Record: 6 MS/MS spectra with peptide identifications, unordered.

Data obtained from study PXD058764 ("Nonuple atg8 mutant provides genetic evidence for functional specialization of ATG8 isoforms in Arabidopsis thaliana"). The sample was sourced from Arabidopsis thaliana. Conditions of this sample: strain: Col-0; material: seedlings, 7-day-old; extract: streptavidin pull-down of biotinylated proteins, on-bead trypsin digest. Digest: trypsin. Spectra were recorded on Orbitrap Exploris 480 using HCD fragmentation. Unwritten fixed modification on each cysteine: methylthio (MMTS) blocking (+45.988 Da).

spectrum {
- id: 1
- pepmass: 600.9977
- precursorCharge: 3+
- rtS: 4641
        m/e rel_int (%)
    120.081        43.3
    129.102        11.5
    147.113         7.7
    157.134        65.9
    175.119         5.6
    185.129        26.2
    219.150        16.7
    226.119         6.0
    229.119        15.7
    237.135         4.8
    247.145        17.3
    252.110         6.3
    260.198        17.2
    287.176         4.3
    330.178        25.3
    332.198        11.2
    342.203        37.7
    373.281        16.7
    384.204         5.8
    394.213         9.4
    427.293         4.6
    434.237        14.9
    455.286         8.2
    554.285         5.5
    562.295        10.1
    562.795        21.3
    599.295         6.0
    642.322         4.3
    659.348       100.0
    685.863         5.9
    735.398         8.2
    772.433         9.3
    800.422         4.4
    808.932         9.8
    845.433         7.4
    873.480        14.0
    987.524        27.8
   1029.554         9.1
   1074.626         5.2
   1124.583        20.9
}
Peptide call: ALFVFVHNTLPQTASR
Probability correct: 99%
Interpreted peaks: immonium F at 120.081, a2 at 157.134, y1 at 175.119, b2 at 185.129, int(FV-CO) at 219.150, int(PQ) at 226.119, int(VH) at 237.135, int(FV) at 247.145, int(HN) at 252.110, y6++ at 330.178, b3 at 332.198, int(FVH) at 384.204, int(FVF) at 394.213, y4 at 434.237, y10-NH3++ at 554.285, y5 at 562.295, y10++ at 562.795, y6-NH3 at 642.322, y6 at 659.348, y12++ at 685.863, y13++ at 735.398, y7 at 772.433, y14-NH3++ at 800.422, y14++ at 808.932, y8 at 873.480, y9 at 987.524, b9 at 1029.554, y10 at 1124.583

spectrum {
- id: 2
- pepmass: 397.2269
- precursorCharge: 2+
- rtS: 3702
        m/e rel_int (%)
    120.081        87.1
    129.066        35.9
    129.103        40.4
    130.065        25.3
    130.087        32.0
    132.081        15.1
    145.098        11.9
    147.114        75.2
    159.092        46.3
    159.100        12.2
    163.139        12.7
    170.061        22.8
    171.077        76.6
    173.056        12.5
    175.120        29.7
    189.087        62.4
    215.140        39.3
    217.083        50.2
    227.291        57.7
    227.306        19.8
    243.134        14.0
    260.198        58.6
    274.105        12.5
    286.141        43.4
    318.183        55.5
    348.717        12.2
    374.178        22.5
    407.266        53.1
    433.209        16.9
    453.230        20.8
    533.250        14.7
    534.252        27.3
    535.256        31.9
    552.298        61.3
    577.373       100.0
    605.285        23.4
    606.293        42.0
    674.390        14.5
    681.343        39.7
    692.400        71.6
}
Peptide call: TDGLFLK
Probability correct: 99%
Interpreted peaks: immonium F at 120.081, y1-H2O at 129.103, y1-NH3 at 130.087, y1 at 147.114, int(DG) at 173.056, a2 at 189.087, b2 at 217.083, y2 at 260.198, b3 at 274.105, int(DGL) at 286.141, int(GLF) at 318.183, y3 at 407.266, int(DGLF) at 433.209, b5 at 534.252, y5 at 577.373, y6-H2O at 674.390, y6 at 692.400

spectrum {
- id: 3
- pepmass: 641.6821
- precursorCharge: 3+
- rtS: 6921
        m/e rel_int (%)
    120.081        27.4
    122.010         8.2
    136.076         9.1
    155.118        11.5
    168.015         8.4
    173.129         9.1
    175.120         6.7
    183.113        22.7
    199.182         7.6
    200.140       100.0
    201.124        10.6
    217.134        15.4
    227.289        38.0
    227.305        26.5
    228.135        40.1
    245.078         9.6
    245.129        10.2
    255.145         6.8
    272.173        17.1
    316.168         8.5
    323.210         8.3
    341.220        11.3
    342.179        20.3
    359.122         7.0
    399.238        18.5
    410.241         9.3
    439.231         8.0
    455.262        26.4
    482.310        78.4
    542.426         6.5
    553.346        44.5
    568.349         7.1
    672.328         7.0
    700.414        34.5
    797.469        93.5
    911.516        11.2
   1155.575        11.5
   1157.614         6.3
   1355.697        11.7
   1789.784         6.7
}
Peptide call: NINLLSLDENPFAPIPR
Probability correct: 99%
Interpreted peaks: immonium F at 120.081, int(LS-CO) at 173.129, y1 at 175.120, int(LS-H2O) at 183.113, a2 at 200.140, int(LS) at 201.124, int(PF-CO) at 217.134, b2 at 228.135, int(DE) at 245.078, int(PF) at 245.129, y2-NH3 at 255.145, y2 at 272.173, int(PFA) at 316.168, int(INL) at 341.220, b3 at 342.179, int(DEN) at 359.122, y7++ at 399.238, b4 at 455.262, y4 at 482.310, y5 at 553.346, b5 at 568.349, y6 at 700.414, y7 at 797.469, y8 at 911.516, y10 at 1155.575, y12 at 1355.697

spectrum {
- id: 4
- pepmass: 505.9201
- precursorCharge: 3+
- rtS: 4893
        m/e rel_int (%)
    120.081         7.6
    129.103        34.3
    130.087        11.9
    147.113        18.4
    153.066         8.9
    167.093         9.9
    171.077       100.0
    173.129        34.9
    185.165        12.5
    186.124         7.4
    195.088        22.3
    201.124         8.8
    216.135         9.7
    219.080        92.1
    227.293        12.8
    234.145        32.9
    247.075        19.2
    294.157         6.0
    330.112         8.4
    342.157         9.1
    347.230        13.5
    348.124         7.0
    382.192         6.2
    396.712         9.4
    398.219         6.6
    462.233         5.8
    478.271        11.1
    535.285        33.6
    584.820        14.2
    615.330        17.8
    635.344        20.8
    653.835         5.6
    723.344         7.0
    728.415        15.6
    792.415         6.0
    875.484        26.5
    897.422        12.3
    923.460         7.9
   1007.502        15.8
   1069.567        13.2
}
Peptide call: DMTVGHFIHMLSK
Probability correct: 99%
Interpreted peaks: immonium F at 120.081, y1-H2O at 129.103, y1-NH3 at 130.087, y1 at 147.113, int(GH-CO) at 167.093, int(TV-CO) at 173.129, int(GH) at 195.088, int(TV) at 201.124, y2-H2O at 216.135, a2 at 219.080, y2 at 234.145, b2 at 247.075, int(VGH) at 294.157, b3-H2O at 330.112, int(GHF) at 342.157, y3 at 347.230, b3 at 348.124, int(IHM) at 382.192, int(HFI) at 398.219, y4 at 478.271, y9++ at 535.285, y10++ at 584.820, y5 at 615.330, y11++ at 635.344, y6 at 728.415, y7 at 875.484, y9 at 1069.567

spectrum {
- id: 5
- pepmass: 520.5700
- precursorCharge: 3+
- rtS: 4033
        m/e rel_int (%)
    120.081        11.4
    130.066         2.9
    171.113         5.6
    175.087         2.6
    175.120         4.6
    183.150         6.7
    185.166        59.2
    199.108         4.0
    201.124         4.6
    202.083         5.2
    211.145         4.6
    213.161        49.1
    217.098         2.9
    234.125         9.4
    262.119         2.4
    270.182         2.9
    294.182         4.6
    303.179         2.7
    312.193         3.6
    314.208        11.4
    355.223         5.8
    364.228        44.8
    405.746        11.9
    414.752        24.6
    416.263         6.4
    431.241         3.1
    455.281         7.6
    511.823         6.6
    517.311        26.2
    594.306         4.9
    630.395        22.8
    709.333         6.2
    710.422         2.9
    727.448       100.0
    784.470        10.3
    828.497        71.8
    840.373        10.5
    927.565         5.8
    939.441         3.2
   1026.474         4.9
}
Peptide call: NFSNASVMDYHFK
Probability correct: 90%
Interpreted peaks: immonium F at 120.081, a2 at 234.125, b2 at 262.119, y2 at 294.182, y3 at 431.241, y4 at 594.306, y5 at 709.333, y6 at 840.373, y7 at 939.441, y8 at 1026.474

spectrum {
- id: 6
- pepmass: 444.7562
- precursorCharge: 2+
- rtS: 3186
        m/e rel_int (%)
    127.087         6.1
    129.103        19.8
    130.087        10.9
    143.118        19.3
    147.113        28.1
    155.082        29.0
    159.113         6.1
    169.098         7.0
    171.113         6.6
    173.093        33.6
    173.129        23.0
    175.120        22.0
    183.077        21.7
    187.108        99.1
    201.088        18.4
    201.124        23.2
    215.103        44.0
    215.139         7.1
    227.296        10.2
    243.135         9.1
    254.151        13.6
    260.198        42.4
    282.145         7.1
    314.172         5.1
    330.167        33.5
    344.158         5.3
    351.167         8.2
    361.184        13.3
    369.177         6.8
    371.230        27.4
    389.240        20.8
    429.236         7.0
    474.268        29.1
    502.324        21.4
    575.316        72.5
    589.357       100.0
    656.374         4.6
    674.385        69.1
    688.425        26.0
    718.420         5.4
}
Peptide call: EAVSIEIK
Probability correct: 99%
Interpreted peaks: y1-H2O at 129.103, y1-NH3 at 130.087, y1 at 147.113, a2 at 173.093, b2-H2O at 183.077, b2 at 201.088, y2 at 260.198, b3-H2O at 282.145, int(SIE) at 330.167, b4-H2O at 369.177, y3-H2O at 371.230, y3 at 389.240, int(VSIE) at 429.236, y4 at 502.324, y5 at 589.357, y6 at 688.425